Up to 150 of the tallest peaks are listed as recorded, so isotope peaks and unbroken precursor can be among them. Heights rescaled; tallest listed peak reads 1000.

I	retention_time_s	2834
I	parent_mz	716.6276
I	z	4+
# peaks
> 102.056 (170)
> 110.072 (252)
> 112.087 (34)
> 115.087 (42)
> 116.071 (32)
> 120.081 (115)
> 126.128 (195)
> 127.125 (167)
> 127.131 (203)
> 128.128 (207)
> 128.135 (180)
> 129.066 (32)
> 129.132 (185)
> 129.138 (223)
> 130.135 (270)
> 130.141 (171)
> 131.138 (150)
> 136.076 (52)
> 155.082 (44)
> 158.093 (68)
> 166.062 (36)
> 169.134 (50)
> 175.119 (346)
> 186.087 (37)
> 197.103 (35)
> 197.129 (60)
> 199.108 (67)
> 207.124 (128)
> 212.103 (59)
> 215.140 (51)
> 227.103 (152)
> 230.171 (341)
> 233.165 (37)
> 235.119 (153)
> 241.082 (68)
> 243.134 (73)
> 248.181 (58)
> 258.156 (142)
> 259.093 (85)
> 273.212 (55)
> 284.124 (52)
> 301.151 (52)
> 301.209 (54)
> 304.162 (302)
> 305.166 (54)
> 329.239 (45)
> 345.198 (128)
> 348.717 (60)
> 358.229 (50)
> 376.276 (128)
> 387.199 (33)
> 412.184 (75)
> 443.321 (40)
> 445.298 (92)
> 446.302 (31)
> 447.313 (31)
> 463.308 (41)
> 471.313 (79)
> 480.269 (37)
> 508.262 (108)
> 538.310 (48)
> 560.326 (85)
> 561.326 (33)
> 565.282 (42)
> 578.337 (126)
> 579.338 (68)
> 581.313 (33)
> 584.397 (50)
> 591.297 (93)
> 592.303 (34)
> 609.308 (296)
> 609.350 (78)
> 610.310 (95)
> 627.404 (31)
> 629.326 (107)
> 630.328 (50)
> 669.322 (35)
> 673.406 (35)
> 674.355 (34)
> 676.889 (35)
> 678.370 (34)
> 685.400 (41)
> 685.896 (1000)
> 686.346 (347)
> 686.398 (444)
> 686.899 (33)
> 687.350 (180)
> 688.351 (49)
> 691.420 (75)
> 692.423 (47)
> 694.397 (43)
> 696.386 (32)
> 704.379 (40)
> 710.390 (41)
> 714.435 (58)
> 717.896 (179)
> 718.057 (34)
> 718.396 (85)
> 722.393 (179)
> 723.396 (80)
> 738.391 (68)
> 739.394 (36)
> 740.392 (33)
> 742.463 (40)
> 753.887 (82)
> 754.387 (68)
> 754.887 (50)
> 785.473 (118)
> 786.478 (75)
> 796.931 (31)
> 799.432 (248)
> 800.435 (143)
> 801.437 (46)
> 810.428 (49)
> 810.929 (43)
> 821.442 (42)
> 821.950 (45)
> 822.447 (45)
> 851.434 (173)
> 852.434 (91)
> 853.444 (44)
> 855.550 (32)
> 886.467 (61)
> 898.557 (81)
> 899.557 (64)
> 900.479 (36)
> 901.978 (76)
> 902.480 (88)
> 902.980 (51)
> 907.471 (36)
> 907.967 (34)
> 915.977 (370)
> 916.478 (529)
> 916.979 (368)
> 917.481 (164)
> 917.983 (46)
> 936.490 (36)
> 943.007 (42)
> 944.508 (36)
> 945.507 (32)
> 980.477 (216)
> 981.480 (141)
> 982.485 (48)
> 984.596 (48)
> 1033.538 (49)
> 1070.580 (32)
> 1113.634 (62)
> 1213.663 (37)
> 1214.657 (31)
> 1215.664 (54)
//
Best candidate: [+229.1629]-DYTIEEIEAGRLPNPHLGPVEER
Confidence: firm, 99%
PTMs: a TMT 6/10/11-plex tag on the N-terminus
Formula: C123[13C]4H200N33[15N]O41
Precursor mass error: +3.4 ppm
Explained intensity: 57%
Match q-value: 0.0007
Source protein: Dysferlin (Dysf, Q9ESD7)
Position in protein: 1737-1759
Precursor neutral mass: 2862.481 Da
Fragment annotation:
y1: 175.119
y2: 304.162
y5: 629.326
y6: 686.346
y7: 799.432
y8: 936.490
y9: 1033.538
y15(2+): 821.442
b1: 345.198
b2: 508.262
b3: 609.308
b4: 722.393
b5: 851.434
b6: 980.477
b11(2+): 753.887
b12(2+): 810.428
b14(2+): 915.977
y1-NH3: 158.093
y6-NH3: 669.322
b3-H2O: 591.297
b4-H2O: 704.379
b14-NH3(2+): 907.471
a2: 480.269
a3: 581.313
a4: 694.397
immonium E: 102.056
immonium H: 110.072
immonium R-NH3: 112.087
immonium Y: 136.076
tag ion: 230.171
tag reporter: 126.128
tag reporter: 127.125
tag reporter: 127.131
tag reporter: 128.128
tag reporter: 128.135
tag reporter: 129.132
tag reporter: 129.138
tag reporter: 130.135
tag reporter: 130.141
tag reporter: 131.138
y2+i: 305.166
b3-H2O+i: 592.303
b3+i: 610.310
y5+i: 630.328
y6+i: 687.350
y6+2i: 688.351
b4+i: 723.396
b11(2+)+i: 754.387
b11(2+)+2i: 754.887
y7+i: 800.435
y7+2i: 801.437
b12(2+)+i: 810.929
y15(2+)+i: 821.950
y15(2+)+2i: 822.447
b5+i: 852.434
b5+2i: 853.444
b14-NH3(2+)+i: 907.967
b14(2+)+i: 916.478
b14(2+)+2i: 916.979
b14(2+)+3i: 917.481
b6+i: 981.480
b6+2i: 982.485

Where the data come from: The analysed material came from Mus musculus. Sample details: strain: C57BL/6 background; material: tibialis anterior muscle; health: mixed: healthy and Duchenne muscular dystrophy models; time: 80 weeks of age; multiplexed genotypes: wild type, mdx, mdx52 (3 mice each); fraction: IEF fraction 43. Proteolytic enzyme: trypsin. Peptides were fragmented with HCD and the spectra were recorded on Q Exactive.